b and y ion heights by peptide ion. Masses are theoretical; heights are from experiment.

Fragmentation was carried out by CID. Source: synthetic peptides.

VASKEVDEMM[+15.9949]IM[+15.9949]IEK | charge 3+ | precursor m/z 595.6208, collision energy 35
807.8748|100 "y13++"
819.8748|47 "b14++"
568.7518|41 "b10++"
649.3589|39 "y5"
796.3943|39 "y6"
586.2558|38 "y9++"
536.2748|32 "y4"
464.2210|28 "y7++"
843.3934|27 "y14++"
700.3113|26 "y11++"
858.4203|23 "b8"
698.8115|20 "b12++"
755.3535|17 "b13++"
528.7423|13 "y8++"
398.7008|12 "y6++"
495.2340|11 "b9++"
389.2395|10 "y3"
515.2824|10 "b5"
614.3508|8 "b6"
927.4348|8 "y7"
729.3777|7 "b7"
276.1554|6 "y2"
429.7138|6 "b8++"
625.2938|6 "b11++"
989.4608|6 "b9"
258.1448|5 "b3"
635.7900|4 "y10++"
325.1831|3 "y5++"
764.3588|3 "y12++"
1136.4962|3 "b10"
171.1128|2 "b2"
365.1925|2 "b7++"
386.2398|2 "b4"
1056.4774|1 "y8"

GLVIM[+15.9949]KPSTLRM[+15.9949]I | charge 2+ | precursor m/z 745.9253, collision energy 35
833.4550|100 "y7"
961.5499|24 "y8"
611.3383|20 "y10++"
660.8726|12 "y11++"
1108.5853|12 "y9"
270.1812|8 "b3"
417.2311|8 "y7++"
530.3007|8 "b5"
554.7963|8 "y9++"
383.2653|4 "b4"
606.8603|4 "b11++"
1221.6694|4 "y10"

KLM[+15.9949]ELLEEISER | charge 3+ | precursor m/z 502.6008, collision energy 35
391.1936|100 "y3"
558.3045|51 "b9++"
559.2904|50 "y9++"
389.2217|43 "b3"
744.4324|40 "b6"
372.7198|39 "b6++"
437.2411|35 "b7++"
633.3203|35 "y5"
631.3484|28 "b5"
601.8205|27 "b10++"
1002.5176|22 "b8"
762.3629|17 "y6"
304.1616|16 "y2"
381.6851|15 "y6++"
873.4750|15 "b7"
438.2271|10 "y7++"
632.8081|9 "y10++"
252.6425|8 "y4++"
317.1638|8 "y5++"
175.1190|7 "y1"
316.1778|4 "b5++"
518.2643|4 "b4"
875.4469|4 "y7"
666.3418|3 "b11++"
988.5309|2 "y8"

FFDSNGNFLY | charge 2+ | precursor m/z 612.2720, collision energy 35
1042.4629|100 "b9"
929.3788|35 "b8"
182.0812|32 "y1"
295.1441|23 "b2"
442.2336|14 "y3"
410.1711|12 "b3"
782.3104|12 "b7"
556.2766|11 "y4"
814.3730|11 "y7"
497.2031|7 "b4"
727.3409|7 "y6"
668.2675|5 "b6"

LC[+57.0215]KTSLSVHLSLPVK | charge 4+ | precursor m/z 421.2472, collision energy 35
523.6324|100 "y14+++"
670.3738|21 "b12++"
343.2340|16 "y3"
490.3004|16 "y9++"
470.2889|13 "y13+++"
513.7737|12 "b9++"
543.3501|11 "y5"
328.7207|8 "y6++"
397.2502|8 "y7++"
590.2966|8 "b5"
409.5569|7 "b11+++"
546.8424|6 "y10++"
656.4341|6 "y6"
274.1220|4 "b2"
380.5462|4 "b10+++"
446.7844|4 "y8++"
613.8317|4 "b11++"
147.1128|3 "y1"
402.2169|3 "b3"
456.3181|3 "y4"
295.6520|2 "b5++"
352.1940|2 "b6++"
364.8974|2 "y10+++"
393.9081|2 "y11+++"
479.6025|2 "b13+++"
503.2646|2 "b4"
640.8823|2 "y12++"
201.6121|1 "b3++"
272.1787|1 "y5++"

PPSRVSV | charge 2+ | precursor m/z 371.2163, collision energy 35
644.3726|100 "y6"
322.6899|83 "y6++"
547.3198|17 "y5"
312.6768|11 "b6++"
304.1867|3 "y3"
195.1128|2 "b2"
205.1183|2 "y2"
219.6266|2 "b4++"
269.1608|2 "b5++"
624.3464|2 "b6"
537.3143|1 "b5"

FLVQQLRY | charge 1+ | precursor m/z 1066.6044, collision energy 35
885.5305|100 "b7"
616.3453|16 "b5"
729.4294|12 "b6"
488.2867|8 "b4"
451.2664|7 "y3"
806.4519|7 "y6"
338.1823|6 "y2"
579.3250|6 "y4"
707.3835|6 "y5"
360.2282|4 "b3"
919.5359|4 "y7"

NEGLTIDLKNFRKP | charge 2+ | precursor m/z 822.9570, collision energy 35
765.9355|100 "y13++"
902.5571|40 "y7"
701.3779|26 "b12++"
1017.5840|18 "y8"
743.3570|15 "b7"
661.3780|14 "y5"
1130.6681|12 "y9"
789.4730|10 "y6"
1231.7157|9 "y10"
515.2460|8 "b5"
547.3351|6 "y4"
301.1143|5 "b3"
1401.8213|5 "y12"
616.3615|4 "y10++"
672.9036|4 "y11++"
244.1656|3 "y2"
400.2667|3 "y3"
414.1983|3 "b4"
628.3301|2 "b6"
984.5360|2 "b9"
1098.5790|2 "b10"
1245.6473|2 "b11"
492.7717|1 "b9++"
549.7931|1 "b10++"
623.3273|1 "b11++"

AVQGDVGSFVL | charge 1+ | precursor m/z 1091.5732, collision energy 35
960.4785|100 "b10"
861.4101|55 "b9"
570.2882|13 "b6"
714.3417|11 "b8"
921.4677|11 "y9"
627.3097|6 "b7"
621.3607|4 "y6"
471.2198|3 "b5"
793.4091|3 "y8"

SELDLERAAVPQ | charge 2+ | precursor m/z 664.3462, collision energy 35
1084.5634|100 "b10"
244.1292|37 "y2"
985.4949|17 "b9"
343.1976|9 "y3"
591.3117|5 "b11++"
542.7853|2 "b10++"
641.3729|2 "y6"
914.4578|1 "b8"

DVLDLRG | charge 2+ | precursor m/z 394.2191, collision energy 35
573.3355|100 "y5"
215.1026|41 "b2"
460.2514|24 "y4"
328.1867|10 "b3"
345.2245|6 "y3"
356.7030|5 "b6++"
443.2137|4 "b4"
287.1714|3 "y5++"
232.1404|1 "y2"